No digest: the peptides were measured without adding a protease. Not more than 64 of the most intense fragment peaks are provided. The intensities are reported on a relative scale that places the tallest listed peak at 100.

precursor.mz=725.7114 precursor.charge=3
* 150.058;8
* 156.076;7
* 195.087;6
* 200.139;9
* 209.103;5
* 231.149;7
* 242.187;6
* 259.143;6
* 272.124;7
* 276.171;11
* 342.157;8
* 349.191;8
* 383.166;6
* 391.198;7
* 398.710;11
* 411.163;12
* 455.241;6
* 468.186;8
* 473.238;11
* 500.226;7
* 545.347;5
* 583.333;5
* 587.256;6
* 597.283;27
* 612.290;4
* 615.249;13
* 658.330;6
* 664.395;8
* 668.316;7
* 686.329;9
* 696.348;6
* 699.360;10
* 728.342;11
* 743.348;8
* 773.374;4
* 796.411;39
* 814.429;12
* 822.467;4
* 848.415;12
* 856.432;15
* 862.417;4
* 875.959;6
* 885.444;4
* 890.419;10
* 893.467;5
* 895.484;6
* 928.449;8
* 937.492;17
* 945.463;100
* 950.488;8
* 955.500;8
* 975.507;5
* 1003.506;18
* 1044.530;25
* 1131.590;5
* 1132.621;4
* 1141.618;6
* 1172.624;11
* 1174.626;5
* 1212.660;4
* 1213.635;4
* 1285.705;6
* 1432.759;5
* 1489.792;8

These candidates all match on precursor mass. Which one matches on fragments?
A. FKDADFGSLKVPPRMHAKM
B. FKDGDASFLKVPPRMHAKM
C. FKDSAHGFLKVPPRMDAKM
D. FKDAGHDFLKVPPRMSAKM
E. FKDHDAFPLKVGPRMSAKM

Option C, FKDSAHGFLKVPPRMDAKM.

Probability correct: 0.99
Identified fragments: y1 150.06, int(HG) 195.09, int(AK) 200.14, int(AH) 209.10, int(LK) 242.19, b2-NH3 259.14, b2 276.17, int(HGF) 342.16, y3 349.19, b3 391.20, int(DSAH) 411.16, int(HGFL) 455.24, y8^2+ 473.24, int(PRMD) 500.23, int(PPRMD) 597.28, a6 658.33, b6-H2O 668.32, b6 686.33, int(PRMDAK) 699.36, b7 743.35, y7 848.42, a8 862.42, b8 890.42, y8-NH3 928.45, y8 945.46, y17^2+ 950.49, a9 975.51, b9 1003.51, y9 1044.53, b10 1131.59, y10 1172.62, b11-H2O 1212.66, b11-NH3 1213.64, y11 1285.71, y12 1432.76, y13 1489.79